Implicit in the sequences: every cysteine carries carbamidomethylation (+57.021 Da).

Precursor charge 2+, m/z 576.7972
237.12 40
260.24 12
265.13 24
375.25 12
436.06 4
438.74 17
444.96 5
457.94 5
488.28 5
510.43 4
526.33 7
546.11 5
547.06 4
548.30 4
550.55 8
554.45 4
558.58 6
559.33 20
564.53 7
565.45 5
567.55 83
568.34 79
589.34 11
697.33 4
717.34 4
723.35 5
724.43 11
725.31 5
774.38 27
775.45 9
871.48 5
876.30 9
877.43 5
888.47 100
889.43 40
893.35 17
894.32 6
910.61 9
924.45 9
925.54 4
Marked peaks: 237.12 is a2, 260.24 is y2, 265.13 is b2, 375.25 is y3, 444.96 is y8 2+, 488.28 is y4, 526.33 is y9 2+, 567.55 is precursor-H2O 2+, 589.34 is y5, 717.34 is y6, 774.38 is y7, 775.45 is y7 M+1, 871.48 is y8-NH3, 876.30 is b8-NH3, 877.43 is b8-NH3 M+1, 888.47 is y8, 889.43 is y8 M+1, 893.35 is b8, 894.32 is b8 M+1
Peptide: TYNGQTLDLK - very strong, 99%
PTMs: none
Precursor mass error: -2.1 ppm
Bond coverage: 8 of 9
Protein match: CD82 antigen (CGI_10023830, K1QKW7)
Protein positions: 181-190
Precursor neutral mass: 1151.580 Da

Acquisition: Material from Magallana gigas was analysed. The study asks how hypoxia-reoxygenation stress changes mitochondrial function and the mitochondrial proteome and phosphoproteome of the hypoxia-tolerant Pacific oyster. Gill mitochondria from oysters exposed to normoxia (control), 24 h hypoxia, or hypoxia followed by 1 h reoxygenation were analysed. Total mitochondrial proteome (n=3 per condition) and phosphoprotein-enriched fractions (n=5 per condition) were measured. Sample details: material: gill mitochondria; extract: phosphoprotein-enriched mitochondrial proteins. The digestion used trypsin. The fragment scans are low resolution (about ±0.5 m/z).